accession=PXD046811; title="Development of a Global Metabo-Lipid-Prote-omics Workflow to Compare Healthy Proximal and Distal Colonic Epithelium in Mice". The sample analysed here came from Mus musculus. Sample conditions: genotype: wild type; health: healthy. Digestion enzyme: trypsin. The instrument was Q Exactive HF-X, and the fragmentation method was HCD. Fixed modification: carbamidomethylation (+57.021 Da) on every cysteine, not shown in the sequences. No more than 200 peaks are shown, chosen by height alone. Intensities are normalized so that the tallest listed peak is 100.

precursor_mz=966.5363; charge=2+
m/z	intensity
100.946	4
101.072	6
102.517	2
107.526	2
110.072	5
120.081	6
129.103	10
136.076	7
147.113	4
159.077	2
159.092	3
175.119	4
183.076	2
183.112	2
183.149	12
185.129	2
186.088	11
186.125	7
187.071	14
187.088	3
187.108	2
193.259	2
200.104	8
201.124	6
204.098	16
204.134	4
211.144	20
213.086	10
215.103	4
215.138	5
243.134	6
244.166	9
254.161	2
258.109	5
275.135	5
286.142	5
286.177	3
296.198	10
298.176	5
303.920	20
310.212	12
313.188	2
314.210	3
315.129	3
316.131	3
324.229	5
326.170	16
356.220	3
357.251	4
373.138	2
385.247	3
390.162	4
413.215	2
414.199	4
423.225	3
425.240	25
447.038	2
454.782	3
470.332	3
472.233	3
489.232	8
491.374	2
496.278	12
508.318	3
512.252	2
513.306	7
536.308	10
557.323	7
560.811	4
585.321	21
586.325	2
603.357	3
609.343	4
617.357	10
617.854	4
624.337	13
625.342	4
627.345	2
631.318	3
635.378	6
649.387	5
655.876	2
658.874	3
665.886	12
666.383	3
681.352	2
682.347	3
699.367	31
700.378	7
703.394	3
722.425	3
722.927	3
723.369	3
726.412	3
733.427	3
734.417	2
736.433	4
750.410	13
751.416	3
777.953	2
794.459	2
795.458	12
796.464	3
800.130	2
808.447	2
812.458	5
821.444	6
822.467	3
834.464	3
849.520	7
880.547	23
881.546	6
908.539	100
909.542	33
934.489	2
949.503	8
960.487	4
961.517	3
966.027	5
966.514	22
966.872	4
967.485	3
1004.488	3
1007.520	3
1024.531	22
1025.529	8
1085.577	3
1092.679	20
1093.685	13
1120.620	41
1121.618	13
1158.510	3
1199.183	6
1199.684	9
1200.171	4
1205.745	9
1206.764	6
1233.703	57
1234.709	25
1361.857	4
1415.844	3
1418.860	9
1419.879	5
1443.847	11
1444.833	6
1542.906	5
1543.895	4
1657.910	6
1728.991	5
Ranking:
1. RPMSIPIIPDIPIVDAQG (prob. 99%)
PTMs: none
Explained intensity: 64%
Backbone bonds with an ion: 12 of 17
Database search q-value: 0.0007
Protein match: Integrin beta-4 (Itgb4, A2A863)
Position in protein: 1324-1341
Taxon: Mus musculus
Precursor neutral mass: 1931.058 Da
Peptide ends: one end was not made by the enzyme
Annotation:
ion	m/z
Imm-Q	101.072
int(SI-H2O)	183.112
int(IP-CO)	183.149
y2-H2O+	186.088
y2-NH3+	187.071
int(VD-CO)	187.108
int(AQ)	200.104
int(SI)	201.124
y2+	204.098
int(IP)	211.144
int(PD)	213.086
int(VD)	215.103
b2+	254.161
y3-NH3+	258.109
y3+	275.135
int(VDA)	286.142
int(SIP)	298.176
int(PIV)	310.212
int(DAQ)	315.129
int(PMS)	316.131
int(IPI)	324.229
int(IPD)	326.170
y4-NH3+	373.138
y4+	390.162
int(VDAQ)	414.199
int(PDIP)	423.225
int(PIVD)	425.240
b4+	472.233
y5+	489.232
int(PIVDA)	496.278
int(PIIPD)	536.308
a5+	557.323
b10++	560.811
b5+	585.321
b5+ isotope	586.325
b11++	617.357
b11++ isotope	617.854
int(PIVDAQ)	624.337
int(PIVDAQ) isotope	625.342
int(PDIPIV)	635.378
b12++	665.886
b12++ isotope	666.383
y7-H2O+	681.352
y7-NH3+	682.347
y7+	699.367
b13++	722.425
b13++ isotope	722.927
b7+	795.458
b7+ isotope	796.464
y8+	812.458
a8+	880.547
a8+ isotope	881.546
b8+	908.539
b8+ isotope	909.542
y10-NH3+	1007.520
y10+	1024.531
y10+ isotope	1025.529
b10+	1120.620
b10+ isotope	1121.618
b11+	1233.703
b11+ isotope	1234.709
a13+	1415.844
b13+	1443.847
b14+	1542.906
b16+	1728.991